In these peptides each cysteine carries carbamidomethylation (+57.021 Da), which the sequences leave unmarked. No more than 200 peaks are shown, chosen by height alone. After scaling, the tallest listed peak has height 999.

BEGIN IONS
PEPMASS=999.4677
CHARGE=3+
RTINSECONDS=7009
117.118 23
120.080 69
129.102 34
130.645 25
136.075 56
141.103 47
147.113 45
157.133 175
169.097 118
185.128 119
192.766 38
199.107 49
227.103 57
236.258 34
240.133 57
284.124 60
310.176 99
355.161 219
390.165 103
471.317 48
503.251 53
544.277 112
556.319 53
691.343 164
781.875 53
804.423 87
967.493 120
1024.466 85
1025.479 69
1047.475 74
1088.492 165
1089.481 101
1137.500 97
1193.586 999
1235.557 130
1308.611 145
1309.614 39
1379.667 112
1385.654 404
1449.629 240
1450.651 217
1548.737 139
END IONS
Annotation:
1193.586,y9+
1385.654,b13-CH4SO+
1449.629,b13+
355.161,internal DPAA
157.133,a2+
1088.492,b10+
691.343,y5+
1308.611,y10+
1235.557,b11+
967.493,y7+
185.128,b2+
169.097,internal PA
544.277,y4+
390.165,internal PEY
310.176,y2+
804.423,y6+
120.080,immonium F
284.124,internal DPA
240.133,internal PAA
227.103,internal PE
136.075,immonium Y
503.251,internal PEYI
199.107,internal PE-CO
141.103,internal PA-CO
147.113,y1+
1309.614,y10+ iso1
129.102,y1-H2O+
Best candidate: ALEFNGTHM(+15.99)AFVDPAADPEYIFYAYK (99%)
Chemical formula: C141H194N30O41S | Calculated monoisotopic mass: 2995.3738 Da | Bond coverage: 12 of 25 | Precursor neutral mass: 2995.381 Da | Order not shown by the fragments: A1-L2, E3-A10, V12-D13, P14-A16, P18-E19, Y23-A24

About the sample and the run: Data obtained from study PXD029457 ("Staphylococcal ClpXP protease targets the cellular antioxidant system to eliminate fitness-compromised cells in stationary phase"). Species of origin: Staphylococcus aureus. The digest was prepared with trypsin. Note that the instrument was Orbitrap Fusion Lumos.